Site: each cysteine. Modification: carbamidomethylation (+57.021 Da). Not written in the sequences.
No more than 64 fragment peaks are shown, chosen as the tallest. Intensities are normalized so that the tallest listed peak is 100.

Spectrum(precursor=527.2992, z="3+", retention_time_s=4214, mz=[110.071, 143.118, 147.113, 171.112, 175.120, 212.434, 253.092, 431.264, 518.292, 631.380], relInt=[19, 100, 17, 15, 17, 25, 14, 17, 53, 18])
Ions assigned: 147.113 is y1 +K, 431.264 is y4 +GQV, 518.292 is y5 +S, 631.380 is y6 +I, 171.112 is b2 +GI, 143.118 is a2, 253.092 is int(HD), 110.071 is imm H
Call: GIALHDITQISGQVK
Estimated confidence: fairly confident, 90%
Formula: C69H118N20O22; Precursor mass error: +1.8 ppm; Share of listed intensity explained: 86%; Backbone bonds with an ion: 5 of 14; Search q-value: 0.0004; Protein match: Membrane protein (MLI01_08930, A0A4Y4B2P9); Location: 103-117; Measured neutral mass: 1578.876 Da

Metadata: The biological source of the sample is Microbacterium sp. The sample: strain: Viu2A. The digest was prepared with trypsin. Instrument used: Q Exactive HF.